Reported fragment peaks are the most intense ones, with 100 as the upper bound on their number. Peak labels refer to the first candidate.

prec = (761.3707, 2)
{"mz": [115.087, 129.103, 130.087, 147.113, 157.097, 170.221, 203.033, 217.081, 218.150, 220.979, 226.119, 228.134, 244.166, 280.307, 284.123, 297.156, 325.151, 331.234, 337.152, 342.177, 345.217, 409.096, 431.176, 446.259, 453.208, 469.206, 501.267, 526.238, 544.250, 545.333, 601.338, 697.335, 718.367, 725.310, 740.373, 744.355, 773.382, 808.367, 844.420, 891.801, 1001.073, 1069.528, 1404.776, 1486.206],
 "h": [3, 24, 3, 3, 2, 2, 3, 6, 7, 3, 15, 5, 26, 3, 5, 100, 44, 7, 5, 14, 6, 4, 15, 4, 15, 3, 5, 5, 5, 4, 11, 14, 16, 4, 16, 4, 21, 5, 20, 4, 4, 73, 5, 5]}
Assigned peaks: y1 (147.113) | y2 (244.166) | y3 (345.217) | y6 (601.338) | y8 (773.382) | y9 (844.420) | y11 (1069.528) | b4 (325.151) | b5 (453.208) | y1-H2O (129.103) | y1-NH3 (130.087) | y15-NH3^2 (697.335) | a4 (297.156) | internal-GV (157.097) | internal-QP (226.119) | internal-VQ (228.134) | internal-GGVQ (342.177) | internal-PQAGD (469.206)
First choice: (-17.03)-QGGVQPQAGDGAQTPK
Confidence in the match: 99%
Mods: cyclisation to pyroglutamate on the N-terminus
Theoretical neutral mass: 1520.7219 Da
Precursor mass error: +3.2 ppm
Organism: Homo sapiens
Neutral mass: 1520.727 Da
Order not shown by the fragments: Q1-V4, P6-Q7, G9-D10, G11-Q13

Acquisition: Organism(s): Homo sapiens. Sample conditions: strain: HEK293T; material: cells; method: Q Exactive, data-dependent MS/MS. Protease used: trypsin. Peptide fragmentation: HCD.